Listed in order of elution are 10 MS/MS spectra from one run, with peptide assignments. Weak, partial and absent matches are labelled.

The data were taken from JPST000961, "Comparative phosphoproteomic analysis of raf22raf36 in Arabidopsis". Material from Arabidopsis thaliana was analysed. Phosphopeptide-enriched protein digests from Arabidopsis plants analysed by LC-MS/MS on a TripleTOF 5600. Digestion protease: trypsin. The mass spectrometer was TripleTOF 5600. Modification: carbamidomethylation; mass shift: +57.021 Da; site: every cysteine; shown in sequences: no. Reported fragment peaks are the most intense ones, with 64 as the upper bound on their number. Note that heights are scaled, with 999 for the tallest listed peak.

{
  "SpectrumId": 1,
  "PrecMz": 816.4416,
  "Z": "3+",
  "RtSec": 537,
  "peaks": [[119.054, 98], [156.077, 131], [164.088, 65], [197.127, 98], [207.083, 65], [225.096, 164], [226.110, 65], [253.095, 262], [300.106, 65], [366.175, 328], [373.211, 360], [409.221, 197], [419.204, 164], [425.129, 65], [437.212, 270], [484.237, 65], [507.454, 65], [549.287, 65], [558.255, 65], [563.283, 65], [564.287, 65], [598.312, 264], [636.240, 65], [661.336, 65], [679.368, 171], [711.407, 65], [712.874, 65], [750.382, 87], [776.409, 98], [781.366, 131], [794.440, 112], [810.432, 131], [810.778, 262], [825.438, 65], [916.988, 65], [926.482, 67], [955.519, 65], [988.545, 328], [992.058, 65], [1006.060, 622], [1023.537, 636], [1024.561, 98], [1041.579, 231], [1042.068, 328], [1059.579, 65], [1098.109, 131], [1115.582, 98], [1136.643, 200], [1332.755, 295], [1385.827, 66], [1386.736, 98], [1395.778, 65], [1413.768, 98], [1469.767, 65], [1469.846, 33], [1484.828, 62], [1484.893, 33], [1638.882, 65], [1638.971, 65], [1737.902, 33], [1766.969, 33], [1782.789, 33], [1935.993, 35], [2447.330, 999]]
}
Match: N(deam)HLAPFLPSHPVIPTGGIPQPEK
Confidence: 98%
Also possible: nothing close
Residues whose order the peaks leave open: N1-H2, P5-F6, L7-H10, P11-V12, P19-Q20, P21-K23
Peak identities: 197.127 (int(PV)); 225.096 (a2); 253.095 (b2); 366.175 (b3); 373.211 (y3); 419.204 (b4-H2O); 437.212 (b4); 484.237 (y4-NH3); 549.287 (b10-H2O++); 598.312 (y5); 711.407 (y6); 712.874 (b13++); 776.409 (b7-H2O); 810.432 (parent-H2O+++); 810.778 (parent-NH3+++); 825.438 (y8); 916.988 (b18-NH3++); 926.482 (y9); 1006.060 (y19++); 1023.537 (y10); 1041.579 (y20++); 1098.109 (y21++); 1115.582 (b10); 1136.643 (y11); 1332.755 (y13); 1766.969 (y17)

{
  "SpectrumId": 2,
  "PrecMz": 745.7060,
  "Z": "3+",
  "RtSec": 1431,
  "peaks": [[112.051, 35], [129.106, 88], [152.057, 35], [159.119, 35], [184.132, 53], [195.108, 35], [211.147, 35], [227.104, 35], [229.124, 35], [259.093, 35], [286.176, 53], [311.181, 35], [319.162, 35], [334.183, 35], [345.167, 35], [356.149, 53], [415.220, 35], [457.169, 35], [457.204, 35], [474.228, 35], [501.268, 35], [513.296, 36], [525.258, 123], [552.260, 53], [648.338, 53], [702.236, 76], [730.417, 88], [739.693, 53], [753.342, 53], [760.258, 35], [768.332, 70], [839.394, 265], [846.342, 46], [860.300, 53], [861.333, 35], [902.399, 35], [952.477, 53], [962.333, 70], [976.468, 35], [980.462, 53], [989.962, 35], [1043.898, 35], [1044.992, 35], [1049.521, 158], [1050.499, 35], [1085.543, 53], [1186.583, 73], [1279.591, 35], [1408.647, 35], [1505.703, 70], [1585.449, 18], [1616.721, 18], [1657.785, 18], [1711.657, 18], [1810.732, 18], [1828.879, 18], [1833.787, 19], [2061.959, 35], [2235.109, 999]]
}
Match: KKDETKPEETPIASEFEQ(deam)K
Confidence: 98%
Also possible: nothing close
Species: Arabidopsis thaliana
Residues whose order the peaks leave open: D3-E4, T5-K6, S14-E15, F16-E17
Peak identities: 501.268 (b4); 525.258 (y9++); 552.260 (y4); 730.417 (b6); 739.693 (parent-H2O+++); 753.342 (y13++); 768.332 (y6); 839.394 (y7); 952.477 (y8); 980.462 (b17++); 989.962 (y17++); 1044.992 (b18++); 1049.521 (y9); 1085.543 (b9); 1186.583 (b10); 1279.591 (y11); 1408.647 (y12); 1505.703 (y13)

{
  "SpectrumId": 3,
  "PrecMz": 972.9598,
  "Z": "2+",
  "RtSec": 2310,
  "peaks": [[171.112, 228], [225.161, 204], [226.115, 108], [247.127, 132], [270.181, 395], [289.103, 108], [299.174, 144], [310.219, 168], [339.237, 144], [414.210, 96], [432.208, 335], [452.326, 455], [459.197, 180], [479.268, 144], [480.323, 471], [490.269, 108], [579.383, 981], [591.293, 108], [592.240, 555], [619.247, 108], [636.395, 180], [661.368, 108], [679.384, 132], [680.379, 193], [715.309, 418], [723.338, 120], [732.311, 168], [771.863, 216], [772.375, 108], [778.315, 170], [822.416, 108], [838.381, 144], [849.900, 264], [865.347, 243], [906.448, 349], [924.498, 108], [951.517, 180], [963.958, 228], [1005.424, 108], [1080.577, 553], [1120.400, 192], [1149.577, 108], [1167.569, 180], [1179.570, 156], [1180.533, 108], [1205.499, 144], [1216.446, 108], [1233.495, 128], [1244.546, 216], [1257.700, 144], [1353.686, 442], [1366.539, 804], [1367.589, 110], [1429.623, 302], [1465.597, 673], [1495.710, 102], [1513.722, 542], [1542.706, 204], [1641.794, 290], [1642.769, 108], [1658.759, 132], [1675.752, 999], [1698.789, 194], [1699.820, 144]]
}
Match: GLVPLVGSNNESWCQGLD
Confidence: 99%
Also possible: nothing close
Residues whose order the peaks leave open: G1-L2, P4-L5, S8-N10, L17-D18
Peak identities: 171.112 (b2); 247.127 (y2); 270.181 (b3); 432.208 (y4); 480.323 (b5); 579.383 (b6); 592.240 (y5); 636.395 (b7); 778.315 (y6); 865.347 (y7); 951.517 (b10); 963.958 (parent-H2O++); 1080.577 (b11); 1149.577 (b12-H2O); 1353.686 (b13); 1366.539 (y12); 1465.597 (y13); 1495.710 (b14-H2O); 1513.722 (b14); 1641.794 (b15); 1675.752 (y15); 1698.789 (b16)

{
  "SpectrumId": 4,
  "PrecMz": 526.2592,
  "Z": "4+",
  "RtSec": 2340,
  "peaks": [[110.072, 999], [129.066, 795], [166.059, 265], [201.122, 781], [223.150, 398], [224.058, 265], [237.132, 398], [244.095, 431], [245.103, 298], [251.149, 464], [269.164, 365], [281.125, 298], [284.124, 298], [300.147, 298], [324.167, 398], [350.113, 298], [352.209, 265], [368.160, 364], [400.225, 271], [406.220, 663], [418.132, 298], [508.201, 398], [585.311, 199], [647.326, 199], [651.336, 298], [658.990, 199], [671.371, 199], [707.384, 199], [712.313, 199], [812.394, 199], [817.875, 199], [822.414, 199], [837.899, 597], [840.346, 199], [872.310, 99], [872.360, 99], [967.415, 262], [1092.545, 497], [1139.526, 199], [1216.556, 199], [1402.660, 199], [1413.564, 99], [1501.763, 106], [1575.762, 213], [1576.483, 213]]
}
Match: AGADIVSVHCEQQSTIHLH
Confidence: 85%
Also possible: nothing close
Residues whose order the peaks leave open: A1-G2, A3-I5, S7-C10, S14-I16, L18-H19
Peak identities: 110.072 (imm(H)); 129.066 (b2); 244.095 (int(GAD)); 251.149 (y2-H2O); 269.164 (y2); 324.167 (int(SVH)); 406.220 (y3); 707.384 (y6); 837.899 (y14++); 1092.545 (y9); 1139.526 (b11); 1575.762 (y13)

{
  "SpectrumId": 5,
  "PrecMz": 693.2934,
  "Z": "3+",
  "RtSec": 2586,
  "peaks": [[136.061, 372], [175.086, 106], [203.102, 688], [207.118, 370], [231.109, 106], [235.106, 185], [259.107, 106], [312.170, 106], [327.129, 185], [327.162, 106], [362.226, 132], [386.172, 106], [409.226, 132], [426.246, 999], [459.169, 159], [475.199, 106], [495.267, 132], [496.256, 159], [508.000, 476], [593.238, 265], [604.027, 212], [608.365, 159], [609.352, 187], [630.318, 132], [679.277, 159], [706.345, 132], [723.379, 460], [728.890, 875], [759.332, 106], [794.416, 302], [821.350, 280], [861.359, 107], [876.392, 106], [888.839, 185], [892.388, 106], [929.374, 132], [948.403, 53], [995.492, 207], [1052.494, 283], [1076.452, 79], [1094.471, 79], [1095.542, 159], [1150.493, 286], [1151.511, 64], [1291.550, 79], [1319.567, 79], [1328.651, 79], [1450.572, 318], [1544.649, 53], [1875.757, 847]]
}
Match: KKDEEEDNW(ox)EMPGGDVPS
Confidence: 25%
Also possible: KKDEEEDNWEM(ox)PGGDVPS (10%)
Peak identities under the best match: 203.102 (y2); 327.129 (int(PGGD)); 630.318 (b5); 759.332 (y8); 888.839 (b15++); 929.374 (b16-H2O++); 1450.572 (b11); 1875.757 (b16)

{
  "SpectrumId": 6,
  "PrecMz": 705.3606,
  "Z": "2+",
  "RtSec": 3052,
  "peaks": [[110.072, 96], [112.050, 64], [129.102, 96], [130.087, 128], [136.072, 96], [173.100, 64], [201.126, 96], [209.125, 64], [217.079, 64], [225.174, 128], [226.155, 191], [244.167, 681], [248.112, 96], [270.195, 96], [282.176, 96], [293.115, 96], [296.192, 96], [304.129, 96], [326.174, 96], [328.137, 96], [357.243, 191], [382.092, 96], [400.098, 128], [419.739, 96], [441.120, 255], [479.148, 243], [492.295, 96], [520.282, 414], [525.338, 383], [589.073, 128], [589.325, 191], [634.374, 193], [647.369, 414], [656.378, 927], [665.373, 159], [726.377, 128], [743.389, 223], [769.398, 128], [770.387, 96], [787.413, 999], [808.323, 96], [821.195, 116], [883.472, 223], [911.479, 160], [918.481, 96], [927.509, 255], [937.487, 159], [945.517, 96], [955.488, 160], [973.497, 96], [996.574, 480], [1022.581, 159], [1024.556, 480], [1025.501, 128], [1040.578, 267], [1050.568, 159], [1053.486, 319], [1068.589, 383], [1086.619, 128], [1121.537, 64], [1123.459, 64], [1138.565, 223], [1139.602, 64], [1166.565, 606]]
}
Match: RLSYPTS(ph)PALPK
Confidence: 55%
Also possible: RLSYPT(ph)SPALPK (10%)
Peak identities under the best match: 129.102 (y1-H2O); 130.087 (y1-NH3); 201.126 (int(LS)); 226.155 (y2-H2O); 244.167 (y2); 270.195 (b2); 357.243 (y3); 492.295 (a4); 520.282 (b4); 525.338 (y5); 656.378 (parent-H3PO4++); 787.413 (b7-H3PO4); 955.488 (b9-H3PO4); 1053.486 (b9); 1068.589 (b10-H3PO4); 1138.565 (a10); 1166.565 (b10)

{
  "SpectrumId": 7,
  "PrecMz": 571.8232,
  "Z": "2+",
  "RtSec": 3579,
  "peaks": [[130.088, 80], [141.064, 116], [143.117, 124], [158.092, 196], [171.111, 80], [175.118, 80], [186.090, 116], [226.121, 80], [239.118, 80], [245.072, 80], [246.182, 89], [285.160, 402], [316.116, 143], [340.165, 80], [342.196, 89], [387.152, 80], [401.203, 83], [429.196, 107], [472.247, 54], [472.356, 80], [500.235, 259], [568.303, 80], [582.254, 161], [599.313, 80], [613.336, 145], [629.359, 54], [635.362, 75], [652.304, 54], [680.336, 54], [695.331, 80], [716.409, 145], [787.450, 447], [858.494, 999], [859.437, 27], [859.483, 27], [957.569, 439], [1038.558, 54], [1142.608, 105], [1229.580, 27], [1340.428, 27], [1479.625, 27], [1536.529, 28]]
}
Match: NAVAAEDLIVK
Confidence: 99%
Also possible: nothing close
Species: Arabidopsis thaliana
Residues whose order the peaks leave open: N1-A2, E6-D7, V10-K11
Peak identities: 130.088 (y1-NH3); 158.092 (a2); 186.090 (b2); 246.182 (y2); 285.160 (b3); 316.116 (int(AED)); 387.152 (int(AAED)); 472.356 (y4); 716.409 (y6); 787.450 (y7); 858.494 (y8); 957.569 (y9)

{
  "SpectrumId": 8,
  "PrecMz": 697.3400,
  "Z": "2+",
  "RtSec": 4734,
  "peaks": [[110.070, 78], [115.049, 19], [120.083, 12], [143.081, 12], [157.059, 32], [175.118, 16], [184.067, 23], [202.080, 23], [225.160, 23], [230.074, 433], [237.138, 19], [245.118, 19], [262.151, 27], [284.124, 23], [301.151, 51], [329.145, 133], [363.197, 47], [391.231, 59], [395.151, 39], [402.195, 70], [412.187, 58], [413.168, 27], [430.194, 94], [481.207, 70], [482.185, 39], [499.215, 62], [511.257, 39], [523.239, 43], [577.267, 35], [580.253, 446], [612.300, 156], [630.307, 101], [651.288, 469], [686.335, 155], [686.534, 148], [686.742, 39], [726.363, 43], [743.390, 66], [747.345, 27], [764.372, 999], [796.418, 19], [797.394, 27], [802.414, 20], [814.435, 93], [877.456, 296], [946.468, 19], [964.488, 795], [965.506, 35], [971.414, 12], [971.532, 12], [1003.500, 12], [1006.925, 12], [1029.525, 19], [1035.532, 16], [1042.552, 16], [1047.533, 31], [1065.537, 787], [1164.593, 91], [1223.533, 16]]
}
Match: NN(deam)VTSIIAGCTSR
Confidence: 65%
Also possible: N(deam)NVTSIIAGCTSR (35%)
Peak identities under the best match: 175.118 (y1); 202.080 (a2); 230.074 (b2); 262.151 (y2); 301.151 (a3); 329.145 (b3); 363.197 (y3); 412.187 (b4-H2O); 413.168 (b4-NH3); 430.194 (b4); 499.215 (b5-H2O); 523.239 (y4); 580.253 (y5); 612.300 (b6-H2O); 630.307 (b6); 651.288 (y6); 726.363 (b7-NH3); 743.390 (b7); 747.345 (y7-NH3); 764.372 (y7); 796.418 (b8-H2O); 797.394 (b8-NH3); 814.435 (b8); 877.456 (y8); 946.468 (y9-H2O); 964.488 (y9); 1047.533 (y10-H2O); 1065.537 (y10); 1164.593 (y11)

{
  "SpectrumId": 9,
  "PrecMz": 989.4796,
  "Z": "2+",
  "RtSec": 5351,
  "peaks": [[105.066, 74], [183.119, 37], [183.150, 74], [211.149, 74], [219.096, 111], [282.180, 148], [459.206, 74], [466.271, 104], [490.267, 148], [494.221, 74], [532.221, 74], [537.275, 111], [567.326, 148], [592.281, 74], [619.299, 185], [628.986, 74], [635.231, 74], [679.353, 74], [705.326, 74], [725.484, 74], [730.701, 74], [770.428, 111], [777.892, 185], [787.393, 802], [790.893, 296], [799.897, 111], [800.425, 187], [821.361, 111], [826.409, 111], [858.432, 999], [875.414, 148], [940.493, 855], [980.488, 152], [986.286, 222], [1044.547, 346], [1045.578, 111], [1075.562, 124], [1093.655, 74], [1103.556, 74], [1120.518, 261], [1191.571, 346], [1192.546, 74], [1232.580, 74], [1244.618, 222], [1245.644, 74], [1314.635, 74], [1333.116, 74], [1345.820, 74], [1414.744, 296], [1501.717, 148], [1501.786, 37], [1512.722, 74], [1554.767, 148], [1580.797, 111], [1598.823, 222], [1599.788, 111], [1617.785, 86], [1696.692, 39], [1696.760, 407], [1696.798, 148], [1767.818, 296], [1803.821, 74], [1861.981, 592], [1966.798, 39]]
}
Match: PLAPSTS(ph)SLSVAPAESEVR
Confidence: 40%
Also possible: PLAPSTSS(ph)LSVAPAESEVR (35%); PLAPST(ph)SSLSVAPAESEVR (20%)
Peak identities under the best match: 183.150 (a2); 282.180 (b3); 466.271 (b5); 490.267 (y4); 619.299 (y5); 787.393 (y7); 799.897 (y16-H3PO4++); 858.432 (y8); 875.414 (y17-H2O++); 940.493 (parent-H3PO4++); 980.488 (parent-H2O++); 1044.547 (y10); 1120.518 (b11); 1191.571 (b12); 1414.744 (y14-H3PO4); 1512.722 (y14); 1598.823 (y16-H3PO4); 1696.798 (y16); 1767.818 (y17); 1803.821 (b18)

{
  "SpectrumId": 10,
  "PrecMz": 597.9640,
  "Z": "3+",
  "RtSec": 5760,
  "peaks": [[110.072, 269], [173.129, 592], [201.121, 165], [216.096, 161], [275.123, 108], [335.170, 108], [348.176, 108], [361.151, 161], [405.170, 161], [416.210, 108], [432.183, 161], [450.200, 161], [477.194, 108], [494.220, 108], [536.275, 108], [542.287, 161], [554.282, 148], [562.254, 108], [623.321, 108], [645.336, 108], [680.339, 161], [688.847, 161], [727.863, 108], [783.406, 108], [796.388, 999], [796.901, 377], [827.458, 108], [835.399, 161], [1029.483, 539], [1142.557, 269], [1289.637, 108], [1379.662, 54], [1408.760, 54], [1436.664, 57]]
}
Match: SISGASFIGHLDLSHNH
Confidence: 90%
Also possible: nothing close
Residues whose order the peaks leave open: S1-I2, S3-A5, G9-H10, L11-L13, S14-H17
Peak identities: 110.072 (imm(H)); 173.129 (a2); 201.121 (b2); 216.096 (int(SGA)); 416.210 (b5); 494.220 (y4); 680.339 (y12-NH3++); 688.847 (y12++); 796.388 (y15++); 835.399 (y7); 1029.483 (y9); 1142.557 (y10); 1289.637 (y11)